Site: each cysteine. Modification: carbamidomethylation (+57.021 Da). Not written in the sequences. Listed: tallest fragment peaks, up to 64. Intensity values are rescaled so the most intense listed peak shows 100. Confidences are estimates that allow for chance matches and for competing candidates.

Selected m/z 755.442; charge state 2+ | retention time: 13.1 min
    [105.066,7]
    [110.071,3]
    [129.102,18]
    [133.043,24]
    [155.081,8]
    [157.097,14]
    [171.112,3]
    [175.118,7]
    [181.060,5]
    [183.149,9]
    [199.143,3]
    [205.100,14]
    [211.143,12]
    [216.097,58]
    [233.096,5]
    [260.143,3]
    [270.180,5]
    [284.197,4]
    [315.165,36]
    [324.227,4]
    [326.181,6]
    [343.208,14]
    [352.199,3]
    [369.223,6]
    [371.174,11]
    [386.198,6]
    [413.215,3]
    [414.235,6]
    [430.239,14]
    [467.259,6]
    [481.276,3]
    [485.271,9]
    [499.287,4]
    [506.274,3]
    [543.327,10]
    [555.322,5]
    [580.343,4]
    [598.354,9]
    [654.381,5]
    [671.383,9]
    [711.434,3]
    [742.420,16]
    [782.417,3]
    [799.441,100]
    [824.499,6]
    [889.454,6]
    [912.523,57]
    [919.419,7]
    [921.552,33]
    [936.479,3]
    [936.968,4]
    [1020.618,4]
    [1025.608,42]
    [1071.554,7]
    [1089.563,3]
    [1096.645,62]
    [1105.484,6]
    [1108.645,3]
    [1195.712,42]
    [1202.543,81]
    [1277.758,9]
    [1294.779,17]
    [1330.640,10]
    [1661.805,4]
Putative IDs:
1. SQVVALLGAQLSPAR (99%)
PTMs: none | Chemical formula: C66H116N20O20 | Theoretical neutral mass: 1508.8675 Da | Matched intensity: 62% | Backbone bonds with an ion: 12 of 14 | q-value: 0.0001 | Observed mass: 1508.869 Da
Annotation: VA internal at 171.112; y1 at 175.118; VV internal at 199.143; b2 at 216.097; VVA internal at 270.180; VAL internal at 284.197; b3 at 315.165; y3-17 at 326.181; y3 at 343.208; y4-17 at 413.215; b4 at 414.235; y4 at 430.239; b5-18 at 467.259; b5 at 485.271; y5 at 543.327; b6-18 at 580.343; b6 at 598.354; y6 at 671.383; b7 at 711.434; y7 at 742.420; y8-17 at 782.417; y8 at 799.441; y9 at 912.523; y10 at 1025.608; y11 at 1096.645; y12 at 1195.712; y13-17 at 1277.758; y13 at 1294.779

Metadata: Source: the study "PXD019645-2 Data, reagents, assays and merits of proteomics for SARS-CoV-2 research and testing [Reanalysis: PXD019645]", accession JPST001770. The proteins underwent trypsin digestion. Measurements were performed with Orbitrap Fusion Lumos as the instrument.